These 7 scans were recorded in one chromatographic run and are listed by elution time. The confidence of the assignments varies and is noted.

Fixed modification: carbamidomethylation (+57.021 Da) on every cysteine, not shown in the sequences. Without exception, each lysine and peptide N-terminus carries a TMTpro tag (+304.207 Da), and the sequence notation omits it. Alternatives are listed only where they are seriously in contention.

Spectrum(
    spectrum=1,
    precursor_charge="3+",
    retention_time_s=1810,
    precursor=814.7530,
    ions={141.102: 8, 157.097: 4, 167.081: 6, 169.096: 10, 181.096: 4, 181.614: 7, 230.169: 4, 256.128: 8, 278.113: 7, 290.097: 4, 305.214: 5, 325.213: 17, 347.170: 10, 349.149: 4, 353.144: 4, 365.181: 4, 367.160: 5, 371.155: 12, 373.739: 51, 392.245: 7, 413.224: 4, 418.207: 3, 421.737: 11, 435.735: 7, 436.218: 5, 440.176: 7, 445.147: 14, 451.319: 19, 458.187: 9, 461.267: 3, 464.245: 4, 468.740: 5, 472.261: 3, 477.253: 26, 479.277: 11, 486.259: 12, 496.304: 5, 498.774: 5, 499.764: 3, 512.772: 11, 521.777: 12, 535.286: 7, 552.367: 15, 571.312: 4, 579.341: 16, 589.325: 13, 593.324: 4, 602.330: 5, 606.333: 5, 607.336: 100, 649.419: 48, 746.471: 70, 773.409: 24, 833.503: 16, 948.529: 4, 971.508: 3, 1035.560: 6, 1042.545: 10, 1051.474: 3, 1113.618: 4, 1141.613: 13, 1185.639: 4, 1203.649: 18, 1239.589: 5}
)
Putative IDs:
* SSQPS(ph)PTAVPASDSPPTK (very strong)
From protein: MAP7 domain-containing protein 1 (MAP7D1, Q3KQU3); Stretches of unproven order: P4-V9, P10-A11
Marked peaks: y1 = 451.319, y2 = 552.367, y3 = 649.419, y3²⁺ = 325.213, y4 = 746.471, y4²⁺ = 373.739, y5 = 833.503, y6 = 948.529, y7 = 1035.560, y9 = 1203.649, y9²⁺ = 602.330, b1 = 392.245, b2 = 479.277, b3 = 607.336, b9 = 1239.589, y9-H2O = 1185.639, y9-H2O²⁺ = 593.324, b2-H2O = 461.267, b3-H2O = 589.325, b5-H3PO4 = 773.409, b7-H3PO4 = 971.508, b7-H2O = 1051.474, b8-H3PO4 = 1042.545, b9-H3PO4 = 1141.613, a3 = 579.341, internal PA-CO = 141.102, internal PA = 169.096, internal PAS = 256.128, internal SDS = 290.097, internal PASD = 371.155, internal PASDS = 458.187, intact tag = 305.214

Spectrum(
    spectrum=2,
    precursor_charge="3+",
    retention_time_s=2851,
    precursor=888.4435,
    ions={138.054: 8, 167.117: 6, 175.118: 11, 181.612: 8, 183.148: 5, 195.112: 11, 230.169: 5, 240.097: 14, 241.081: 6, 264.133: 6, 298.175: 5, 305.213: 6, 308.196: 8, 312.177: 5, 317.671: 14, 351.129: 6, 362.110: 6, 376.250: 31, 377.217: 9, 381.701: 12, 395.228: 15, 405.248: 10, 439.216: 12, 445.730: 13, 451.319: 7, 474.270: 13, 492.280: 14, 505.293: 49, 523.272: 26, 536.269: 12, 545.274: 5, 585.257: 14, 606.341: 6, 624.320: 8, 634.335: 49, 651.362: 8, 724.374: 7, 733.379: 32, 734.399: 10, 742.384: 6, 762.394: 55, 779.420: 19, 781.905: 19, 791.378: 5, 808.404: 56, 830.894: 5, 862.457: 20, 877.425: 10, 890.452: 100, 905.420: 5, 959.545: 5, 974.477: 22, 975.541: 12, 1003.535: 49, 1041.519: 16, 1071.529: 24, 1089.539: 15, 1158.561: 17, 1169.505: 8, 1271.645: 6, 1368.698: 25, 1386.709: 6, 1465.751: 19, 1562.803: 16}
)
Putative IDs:
* AEEQQLPPPLSPPS(ph)PSTPNHR (very strong)
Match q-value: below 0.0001; From protein: Myosin phosphatase Rho-interacting protein (MPRIP, Q6WCQ1); Stretches of unproven order: P7-S11, P12-S14, P15-S16, P18-N19
Marked peaks: y1 = 175.118, y2 = 312.177, y4 = 523.272, y5 = 624.320, y7 = 808.404, y10 = 1169.505, y10²⁺ = 585.257, y15²⁺ = 830.894, b1 = 376.250, b2 = 505.293, b3 = 634.335, b4 = 762.394, b5 = 890.452, b6 = 1003.535, y7-NH3 = 791.378, y8-H3PO4 = 877.425, y8-H3PO4²⁺ = 439.216, y9-H3PO4 = 974.477, y10-H3PO4 = 1071.529, y10-H3PO4²⁺ = 536.269, y11-H3PO4 = 1158.561, y12-H3PO4 = 1271.645, y13-H3PO4 = 1368.698, y14-H3PO4 = 1465.751, y14-H3PO4²⁺ = 733.379, y15-H3PO4 = 1562.803, y15-H3PO4²⁺ = 781.905, a3 = 606.341, a4 = 734.399, a5 = 862.457, a6 = 975.541, internal PP-CO = 167.117, internal PP = 195.112, internal PLS = 298.175, internal LPP = 308.196, internal PPS(ph) = 362.110, internal PPLS = 395.228, internal LPPP = 405.248, internal PPPLS = 492.280, intact tag = 305.213

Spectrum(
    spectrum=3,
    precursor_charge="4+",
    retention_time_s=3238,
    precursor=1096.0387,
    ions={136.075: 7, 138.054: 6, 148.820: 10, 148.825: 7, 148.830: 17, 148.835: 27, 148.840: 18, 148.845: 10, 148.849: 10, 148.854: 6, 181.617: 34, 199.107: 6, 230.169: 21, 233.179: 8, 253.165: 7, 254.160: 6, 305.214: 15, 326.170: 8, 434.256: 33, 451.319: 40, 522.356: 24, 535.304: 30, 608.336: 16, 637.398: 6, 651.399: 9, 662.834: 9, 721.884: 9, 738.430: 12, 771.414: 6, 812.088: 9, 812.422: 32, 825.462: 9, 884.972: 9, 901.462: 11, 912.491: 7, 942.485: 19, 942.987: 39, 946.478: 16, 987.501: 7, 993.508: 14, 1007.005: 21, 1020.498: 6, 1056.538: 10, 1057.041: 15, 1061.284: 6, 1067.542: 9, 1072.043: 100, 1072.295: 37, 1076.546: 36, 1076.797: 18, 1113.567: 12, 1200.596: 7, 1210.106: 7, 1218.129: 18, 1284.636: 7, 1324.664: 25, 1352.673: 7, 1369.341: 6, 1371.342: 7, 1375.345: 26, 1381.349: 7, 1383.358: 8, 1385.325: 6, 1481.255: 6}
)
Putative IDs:
* ETPQGELRPEVVEDEVPRS(ph)PVAEEPGGGGSSSSEAK (strong)
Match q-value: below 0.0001; From protein: SH3 domain-binding protein 5-like (SH3BP5L, Q7L8J4); Stretches of unproven order: P3-E6, L7-R8, P9-E13, V16-E24, P25-G27, G29-S30
Marked peaks: y1 = 451.319, y2 = 522.356, y3 = 651.399, y4 = 738.430, y5 = 825.462, y6 = 912.491, y8 = 1056.538, y9 = 1113.567, y12 = 1324.664, y12²⁺ = 662.834, b1 = 434.256, b2 = 535.304, b6 = 946.478, b8²⁺ = 608.336, b13²⁺ = 884.972, b14²⁺ = 942.485, b15²⁺ = 1007.005, y2-NH3²⁺ = 253.165, y22-H3PO4²⁺ = 1200.596, internal PEV = 326.170, intact tag = 305.214, b14²⁺+i = 942.987

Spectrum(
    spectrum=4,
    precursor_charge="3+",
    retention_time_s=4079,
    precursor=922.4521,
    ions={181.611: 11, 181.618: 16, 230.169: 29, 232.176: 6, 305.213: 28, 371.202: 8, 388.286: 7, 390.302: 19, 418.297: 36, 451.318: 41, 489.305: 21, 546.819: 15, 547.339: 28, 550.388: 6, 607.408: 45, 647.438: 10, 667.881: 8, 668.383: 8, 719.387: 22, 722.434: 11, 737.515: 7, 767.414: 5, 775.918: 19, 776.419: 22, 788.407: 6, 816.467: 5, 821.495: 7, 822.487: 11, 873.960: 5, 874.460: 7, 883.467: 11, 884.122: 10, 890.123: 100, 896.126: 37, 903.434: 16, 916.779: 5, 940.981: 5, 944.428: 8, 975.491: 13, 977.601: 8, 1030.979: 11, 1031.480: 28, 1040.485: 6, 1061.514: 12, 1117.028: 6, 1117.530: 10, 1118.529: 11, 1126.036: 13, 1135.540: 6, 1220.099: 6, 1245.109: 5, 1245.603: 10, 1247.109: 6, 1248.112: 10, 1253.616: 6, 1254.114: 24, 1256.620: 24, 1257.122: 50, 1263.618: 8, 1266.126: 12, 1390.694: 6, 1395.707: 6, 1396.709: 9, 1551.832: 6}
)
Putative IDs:
* LEGDS(ph)DVDSELEDRVDGVK (strong)
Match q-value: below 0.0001; From protein: Unconventional myosin-XVIIIa (MYO18A, Q92614); Stretches of unproven order: G3-D4, S5-D8, S9-E10, L11-E12
Marked peaks: y1 = 451.318, y2 = 550.388, y3 = 607.408, y4 = 722.434, y5 = 821.495, y6 = 977.601, y6²⁺ = 489.305, y7²⁺ = 546.819, y9²⁺ = 667.881, y11²⁺ = 775.918, b1 = 418.297, b2 = 547.339, b4 = 719.387, y13-H2O²⁺ = 873.960, y13-NH3²⁺ = 874.460, b5-H3PO4 = 788.407, b6-H3PO4 = 903.434, b8-H3PO4 = 1117.530, b16-H3PO4²⁺ = 1030.979, a1 = 390.302, p-NH3³⁺ = 916.779, internal DRV = 371.202, intact tag = 305.213, y9²⁺+i = 668.383, y11²⁺+i = 776.419, b16-H3PO4²⁺+i = 1031.480, b8-H3PO4+i = 1118.529

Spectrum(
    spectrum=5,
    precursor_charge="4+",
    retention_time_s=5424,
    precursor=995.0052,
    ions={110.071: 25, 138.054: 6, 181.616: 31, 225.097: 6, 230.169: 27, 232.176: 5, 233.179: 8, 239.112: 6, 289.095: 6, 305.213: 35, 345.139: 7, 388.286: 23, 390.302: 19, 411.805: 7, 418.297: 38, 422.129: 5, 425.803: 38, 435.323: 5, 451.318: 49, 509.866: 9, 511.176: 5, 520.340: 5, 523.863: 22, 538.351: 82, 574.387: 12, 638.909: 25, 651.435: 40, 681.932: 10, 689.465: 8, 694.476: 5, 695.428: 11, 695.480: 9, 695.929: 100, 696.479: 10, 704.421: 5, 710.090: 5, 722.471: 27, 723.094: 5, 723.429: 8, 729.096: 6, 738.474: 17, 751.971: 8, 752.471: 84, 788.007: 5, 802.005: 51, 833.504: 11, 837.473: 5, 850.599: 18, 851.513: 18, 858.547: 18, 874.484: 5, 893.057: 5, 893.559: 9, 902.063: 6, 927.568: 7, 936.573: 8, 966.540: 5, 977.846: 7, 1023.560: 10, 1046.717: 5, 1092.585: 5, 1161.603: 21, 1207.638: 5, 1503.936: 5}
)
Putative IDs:
* IKPVTENLVLSS(ph)HTGFCQSS(ph)GDEALSK (very weak)
* IKPVTENLVLS(ph)SHTGFCQSS(ph)GDEALSK (very weak)
* IKPVTENLVLSSHTGFCQS(ph)S(ph)GDEALSK (very weak)
* IKPVTENLVLSS(ph)HTGFCQS(ph)SGDEALSK (very weak)
Marked peaks for the leading candidate: y1 = 451.318, y2 = 538.351, y3 = 651.435, y4 = 722.471, y5 = 851.513, y6 = 966.540, y7 = 1023.560, b1 = 418.297, b2 = 850.599, b2²⁺ = 425.803, b4 = 1046.717, b4²⁺ = 523.863, b5²⁺ = 574.387, b6²⁺ = 638.909, b7²⁺ = 695.929, b8 = 1503.936, b8²⁺ = 752.471, b9²⁺ = 802.005, b10²⁺ = 858.547, b11²⁺ = 902.063, y2-H2O = 520.340, y5-H2O = 833.504, y8-H3PO4 = 1092.585, b11-H2O²⁺ = 893.057, b12-H3PO4²⁺ = 936.573, a1 = 390.302, internal HT = 239.112, internal CQ = 289.095, internal TEN = 345.139, immonium H = 110.071, intact tag = 305.213, b11-H2O²⁺+i = 893.559

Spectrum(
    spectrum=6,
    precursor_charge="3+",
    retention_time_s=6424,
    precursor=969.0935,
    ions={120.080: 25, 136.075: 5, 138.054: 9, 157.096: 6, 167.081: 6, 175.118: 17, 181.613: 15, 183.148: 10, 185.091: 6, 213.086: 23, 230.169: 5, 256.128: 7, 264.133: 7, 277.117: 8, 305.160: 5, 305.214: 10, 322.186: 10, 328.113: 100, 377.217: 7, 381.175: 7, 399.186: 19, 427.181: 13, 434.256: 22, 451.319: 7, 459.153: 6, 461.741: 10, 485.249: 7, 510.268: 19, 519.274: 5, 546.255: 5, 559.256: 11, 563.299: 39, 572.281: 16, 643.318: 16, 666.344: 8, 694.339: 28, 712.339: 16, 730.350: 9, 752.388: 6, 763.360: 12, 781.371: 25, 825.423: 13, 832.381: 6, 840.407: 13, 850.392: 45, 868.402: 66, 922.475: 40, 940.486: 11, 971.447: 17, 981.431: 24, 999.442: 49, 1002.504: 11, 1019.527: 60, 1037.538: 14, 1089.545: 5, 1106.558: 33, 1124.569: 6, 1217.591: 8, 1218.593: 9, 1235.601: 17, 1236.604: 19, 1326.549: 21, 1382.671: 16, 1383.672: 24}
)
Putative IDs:
* EEMSSMPDDVFESPPLS(ph)ASYFR (strong)
From protein: Inactive rhomboid protein 2 (RHBDF2, Q6PJF5); Stretches of unproven order: P7-D9, V10-S13, P14-S17
Marked peaks: y1 = 175.118, y2 = 322.186, y3 = 485.249, y4 = 572.281, y5 = 643.318, y9²⁺ = 559.256, b1 = 434.256, b2 = 563.299, b3 = 694.339, b4 = 781.371, b5 = 868.402, b6 = 999.442, b9 = 1326.549, y2-NH3 = 305.160, y6-H3PO4 = 712.339, y7-H3PO4 = 825.423, y8-H3PO4 = 922.475, y8-H3PO4²⁺ = 461.741, y9-H3PO4 = 1019.527, y9-H3PO4²⁺ = 510.268, y10-H3PO4 = 1106.558, y11-H3PO4 = 1235.601, y12-H3PO4 = 1382.671, b4-H2O = 763.360, b5-H2O = 850.392, b6-H2O = 981.431, a3 = 666.344, a5 = 840.407, a6 = 971.447, internal SP-CO = 157.096, internal SP-H2O = 167.081, internal SP = 185.091, internal PD = 213.086, internal FE = 277.117, internal PDD = 328.113, internal PDDV = 427.181, internal MPDD = 459.153, immonium F = 120.080, immonium Y = 136.075, intact tag = 305.214, y11-H3PO4+i = 1236.604, y12-H3PO4+i = 1383.672

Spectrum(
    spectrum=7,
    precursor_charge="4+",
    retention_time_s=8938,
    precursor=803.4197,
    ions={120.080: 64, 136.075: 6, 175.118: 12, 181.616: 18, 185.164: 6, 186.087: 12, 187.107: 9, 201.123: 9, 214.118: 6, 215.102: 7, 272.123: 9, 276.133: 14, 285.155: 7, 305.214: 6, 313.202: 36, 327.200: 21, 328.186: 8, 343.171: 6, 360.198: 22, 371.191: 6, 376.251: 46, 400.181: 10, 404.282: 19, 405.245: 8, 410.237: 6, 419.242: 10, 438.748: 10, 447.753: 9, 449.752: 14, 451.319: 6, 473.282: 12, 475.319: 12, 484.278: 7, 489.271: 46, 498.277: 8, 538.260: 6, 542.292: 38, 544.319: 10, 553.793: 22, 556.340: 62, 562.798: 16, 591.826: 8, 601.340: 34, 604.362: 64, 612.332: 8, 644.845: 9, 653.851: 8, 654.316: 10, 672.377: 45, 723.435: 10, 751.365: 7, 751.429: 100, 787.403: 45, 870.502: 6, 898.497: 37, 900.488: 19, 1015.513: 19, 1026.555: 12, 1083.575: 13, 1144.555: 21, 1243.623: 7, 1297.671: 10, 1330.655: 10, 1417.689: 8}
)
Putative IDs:
* VAEFFQGVDVIVNASSVEDIDAGAIGQR (very strong)
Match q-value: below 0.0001; From protein: Drebrin (DBN1, Q16643); Stretches of unproven order: V8-D9, V10-A14, G26-Q27
Marked peaks: y1 = 175.118, y3 = 360.198, y4 = 473.282, y5 = 544.319, y6 = 601.340, y7 = 672.377, y8 = 787.403, y9 = 900.488, y10 = 1015.513, y11 = 1144.555, y12 = 1243.623, y13 = 1330.655, y14 = 1417.689, b1 = 404.282, b2 = 475.319, b3 = 604.362, b4 = 751.429, b5 = 898.497, b6 = 1026.555, b7 = 1083.575, b9 = 1297.671, y3-NH3 = 343.171, a4 = 723.435, a5 = 870.502, internal QG = 186.087, internal SV = 187.107, internal VN = 214.118, internal VD = 215.102, internal GVD = 272.123, internal FQ = 276.133, internal QGV = 285.155, internal IVN = 327.200, internal DVI = 328.186, internal GVDV = 371.191, internal QGVD = 400.181, immonium F = 120.080, intact tag = 305.214

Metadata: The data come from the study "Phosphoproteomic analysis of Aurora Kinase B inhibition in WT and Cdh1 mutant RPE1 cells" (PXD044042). Source species: Homo sapiens. Sample conditions: strain: RPE1; material: cells; tmt mix: wild type and Cdh1 mutant, barasertib and untreated. Proteins were subjected to digestion with trypsin. Note that the data were acquired on Orbitrap Eclipse with HCD fragmentation.